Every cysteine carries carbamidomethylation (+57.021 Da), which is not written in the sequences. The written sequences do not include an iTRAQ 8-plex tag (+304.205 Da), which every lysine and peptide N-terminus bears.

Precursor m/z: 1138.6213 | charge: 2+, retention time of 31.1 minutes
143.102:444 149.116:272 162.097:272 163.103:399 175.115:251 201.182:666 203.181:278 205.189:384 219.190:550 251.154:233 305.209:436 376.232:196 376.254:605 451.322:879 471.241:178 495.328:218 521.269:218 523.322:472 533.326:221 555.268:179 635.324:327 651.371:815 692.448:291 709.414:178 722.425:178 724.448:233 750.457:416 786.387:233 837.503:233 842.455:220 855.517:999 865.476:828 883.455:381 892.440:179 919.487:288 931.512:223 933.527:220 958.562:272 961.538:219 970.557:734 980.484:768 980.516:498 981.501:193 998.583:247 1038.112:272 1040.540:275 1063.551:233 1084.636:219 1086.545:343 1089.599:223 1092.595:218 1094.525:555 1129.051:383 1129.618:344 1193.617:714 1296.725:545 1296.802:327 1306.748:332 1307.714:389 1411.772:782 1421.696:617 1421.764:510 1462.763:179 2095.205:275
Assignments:
y1: 451.32
y3: 692.45
y4: 855.52
y5: 970.56
y8: 1296.73
y9: 1411.77
b1: 376.25
b2: 523.32
b3: 651.37
b4: 750.46
b5: 865.48
b6: 980.48
b7: 1094.53
b8: 1193.62
b10: 1421.70
a2: 495.33
prec-18(2+): 1129.62
Ranked matches: {"AFQVDN(+0.98)NVIN(+0.98)YLQK": "95%"}
Formula: C89[13C]14H162N24[15N]2O31
Monoisotopic mass: 2275.2310 Da
Neutral mass: 2275.228 Da

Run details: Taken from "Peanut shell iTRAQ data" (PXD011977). Sample from Arachis hypogaea. Sample details: run type: fraction series; material: shell; extract: high-pH reversed-phase peptide fraction; itraq channels: mixed treatment conditions. The proteins were cleaved with trypsin. The experiment used TripleTOF 5600 as its mass spectrometer.